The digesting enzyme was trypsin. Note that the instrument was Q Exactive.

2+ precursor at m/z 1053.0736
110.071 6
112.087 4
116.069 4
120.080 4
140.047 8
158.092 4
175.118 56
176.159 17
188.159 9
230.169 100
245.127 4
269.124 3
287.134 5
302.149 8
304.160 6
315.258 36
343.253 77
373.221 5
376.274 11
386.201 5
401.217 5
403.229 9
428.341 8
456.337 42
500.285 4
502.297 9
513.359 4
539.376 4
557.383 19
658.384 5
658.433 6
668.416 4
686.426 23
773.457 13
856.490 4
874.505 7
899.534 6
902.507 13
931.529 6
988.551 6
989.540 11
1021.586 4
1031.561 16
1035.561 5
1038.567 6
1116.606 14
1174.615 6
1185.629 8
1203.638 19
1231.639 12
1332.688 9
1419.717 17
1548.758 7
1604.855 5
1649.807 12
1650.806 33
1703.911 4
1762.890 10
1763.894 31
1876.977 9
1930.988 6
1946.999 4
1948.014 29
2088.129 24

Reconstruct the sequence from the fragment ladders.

Precursor at m/z 1053.0736 and 2+, hence neutral mass 2104.133 Da.

Series: y; read from: C-terminus; start: water plus a proton (19.018):
y1 175.118: +156.100 = R
y2 304.160: +129.042 = E
y3 403.229: +99.069 = V
y4 502.297: +99.068 = V
y? 658.384: +156.087 = a gap consistent with R, or G + V
y? 902.507: +244.123 = a gap consistent with F + P, or L/I + M
y? 989.540: +87.033 = S
y? 1174.615: +185.075 = a gap consistent with A + N, or G + Q
y? 1231.639: +57.024 = G
y? 1332.688: +101.049 = T
y? 1419.717: +87.029 = S
y? 1548.758: +129.041 = E
y? 1649.807: +101.049 = T
y? 1762.890: +113.083 = L/I
Delta mass, final y ion to intact peptide (MH+): 342.25 = L/I with the terminal +229.16

The b ions, taken from the N-terminus, build up from a proton (1.007):
b1 343.253: +342.246 = L/I with the terminal +229.16
b2 456.337: +113.084 = L/I
b3 557.383: +101.046 = T
b4 686.426: +129.043 = E
b5 773.457: +87.031 = S
b6 874.505: +101.048 = T
b7 931.529: +57.024 = G
b8 988.551: +57.022 = G
b9 1116.606: +128.055 = Q
b10 1203.638: +87.032 = S

Together the steps give [+229.1629]-LLTESTGGQS[244.123][156.087]VVER, with each open stretch written as its mass. L is written for L/I.

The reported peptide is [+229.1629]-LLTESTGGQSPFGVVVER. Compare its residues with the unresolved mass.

Gap 244.123 -> PF (244.121)
Gap 156.087 -> GV (156.090)
Calculated mass 2104.137 Da; observed 2104.133 Da.

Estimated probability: 0.99
Assignments:
Imm-R-NH3 112.087
Imm-F 120.080
y1-NH3+ 158.092
y1+ 175.118
whole tag 230.169
internal PF 245.127
y2-NH3+ 287.134
internal PFG 302.149
y2+ 304.160
a1+ 315.258
b1+ 343.253
y3-NH3+ 386.201
internal PFGV 401.217
y3+ 403.229
a2+ 428.341
b2+ 456.337
internal PFGVV 500.285
y4+ 502.297
b3-H2O+ 539.376
b3+ 557.383
y6+ 658.384
a4+ 658.433
b4-H2O+ 668.416
b4+ 686.426
b5+ 773.457
b6-H2O+ 856.490
b6+ 874.505
y8+ 902.507
b7+ 931.529
b8+ 988.551
y9+ 989.540
b9+ 1116.606
y11+ 1174.615
b10-H2O+ 1185.629
b10+ 1203.638
y12+ 1231.639
y13+ 1332.688
y14+ 1419.717
y15+ 1548.758
y16+ 1649.807
y17+ 1762.890